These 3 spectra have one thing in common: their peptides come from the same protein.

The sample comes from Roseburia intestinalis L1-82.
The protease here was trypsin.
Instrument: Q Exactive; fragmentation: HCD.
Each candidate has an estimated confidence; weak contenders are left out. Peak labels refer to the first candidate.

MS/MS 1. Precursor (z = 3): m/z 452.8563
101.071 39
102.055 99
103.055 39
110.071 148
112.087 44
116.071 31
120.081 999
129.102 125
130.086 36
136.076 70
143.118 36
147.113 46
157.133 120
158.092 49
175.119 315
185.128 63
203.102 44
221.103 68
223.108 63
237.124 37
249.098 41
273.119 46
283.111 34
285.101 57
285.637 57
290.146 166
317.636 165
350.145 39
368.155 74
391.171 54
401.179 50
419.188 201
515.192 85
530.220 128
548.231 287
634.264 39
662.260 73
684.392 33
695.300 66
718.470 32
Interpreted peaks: y1 +R = 175.119, y2 +D = 290.146, y3 +E = 419.188, y4 +E = 548.231, y5 +F = 695.300, b3 +TEH = 368.155, b4 +M(ox) = 515.192, b5 +F = 662.260, y1-NH3 = 158.092, y2-NH3 = 273.119, y3-H2O = 401.179, y4-H2O = 530.220, b3-H2O = 350.145, a2 = 203.102, a5 = 634.264, internal-HM(ox) = 285.101, immonium E = 102.055, immonium H = 110.071, immonium R-NH3 = 112.087, immonium F = 120.081
Matches:
- TEHM(ox)FFEEDR, 0.99

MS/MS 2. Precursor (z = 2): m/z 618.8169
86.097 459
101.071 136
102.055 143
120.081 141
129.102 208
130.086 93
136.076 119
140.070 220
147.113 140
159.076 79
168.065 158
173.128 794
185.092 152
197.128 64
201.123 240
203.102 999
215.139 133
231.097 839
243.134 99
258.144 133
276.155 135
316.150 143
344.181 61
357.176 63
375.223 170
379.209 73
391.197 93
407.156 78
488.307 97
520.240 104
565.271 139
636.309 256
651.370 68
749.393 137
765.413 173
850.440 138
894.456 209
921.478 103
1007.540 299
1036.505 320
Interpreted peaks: y3 +FGR = 379.209, y5 +GE = 565.271, y6 +A = 636.309, y7 +I = 749.393, y8 +T = 850.440, y9 +A = 921.478, y10 +D = 1036.505, b2 +TV = 201.123, b3 +D = 316.150, a2 = 173.128, immonium L/I = 86.097, immonium E = 102.055, immonium F = 120.081
Matches:
- TVDATIAGEFGR, 0.99
Likely co-fragmented peptide: TELENYLVEK/2 at m/z 619.32, with y1 = 147.113, b2 = 231.097, y2 = 276.155, b3 = 344.181, y3 = 375.223, y4 = 488.307, y5 = 651.370, y6 = 765.413, y7 = 894.456, y8 = 1007.540

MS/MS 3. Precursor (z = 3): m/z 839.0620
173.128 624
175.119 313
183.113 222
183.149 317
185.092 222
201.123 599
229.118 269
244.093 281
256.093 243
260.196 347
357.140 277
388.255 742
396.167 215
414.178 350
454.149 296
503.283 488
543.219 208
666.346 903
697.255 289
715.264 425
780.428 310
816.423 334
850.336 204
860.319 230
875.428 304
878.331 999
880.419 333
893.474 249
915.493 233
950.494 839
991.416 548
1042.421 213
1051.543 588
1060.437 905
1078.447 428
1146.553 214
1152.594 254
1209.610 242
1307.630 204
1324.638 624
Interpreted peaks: y2 +IK = 260.196, y4 +GA = 388.255, y5 +D = 503.283, y6 +Y = 666.346, y8 +NI = 893.474, y9 +G = 950.494, y10 +T = 1051.543, y11 +T = 1152.594, y12 +G = 1209.610, y13 +D = 1324.638, b3 +EFH = 414.178, b4 +E = 543.219, b6 +GD = 715.264, b7 +Y = 878.331, b8 +I = 991.416, b9 +S = 1078.447, b3-H2O = 396.167, b6-H2O = 697.255, b7-H2O = 860.319, b9-H2O = 1060.437, a7 = 850.336, internal-IS-CO = 173.128, internal-IS-H2O = 183.113, internal-IS = 201.123, internal-ID = 229.118, internal-DGA = 244.093
Matches:
- EFHEGDYISIDGTTGNIYDGAIK, 0.99

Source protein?
Pyruvate, phosphate dikinase (ppdK, A0AAQ2UFV3).

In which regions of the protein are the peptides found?
EFHEGDYISIDGTTGNIYDGAIK (492-514), TVDATIAGEFGR (515-526), TEHMFFEEDR (565-574).

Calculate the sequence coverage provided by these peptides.
Covered residues: 45/880 (5%).